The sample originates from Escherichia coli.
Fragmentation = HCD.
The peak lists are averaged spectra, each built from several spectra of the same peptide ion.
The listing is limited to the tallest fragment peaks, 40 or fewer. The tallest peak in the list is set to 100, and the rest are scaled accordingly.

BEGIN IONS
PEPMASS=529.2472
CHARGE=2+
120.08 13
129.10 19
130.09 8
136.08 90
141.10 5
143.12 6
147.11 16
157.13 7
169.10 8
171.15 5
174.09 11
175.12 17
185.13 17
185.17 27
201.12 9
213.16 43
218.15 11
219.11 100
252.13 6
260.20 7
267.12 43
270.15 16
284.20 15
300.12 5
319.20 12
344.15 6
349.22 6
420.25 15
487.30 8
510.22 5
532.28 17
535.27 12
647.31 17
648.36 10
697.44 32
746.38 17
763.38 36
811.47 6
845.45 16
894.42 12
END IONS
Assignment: YMDIDTTAK - 99%
Modified residues: none | Formula: C45H72N10O17S | Monoisotopic mass: 1056.4798 Da | Matched intensity: 41% | Backbone bonds with an ion: 8 of 8 | Stretches of unproven order: none
Peak identities:
147.11 y1
218.15 y2
319.20 y3
420.25 y4
535.27 y5
648.36 y6
763.38 y7
894.42 y8
129.10 y1-H2O
130.09 y1-NH3
201.12 y2-NH3
267.12 a2
344.15 DID internal
136.08 imm(Y)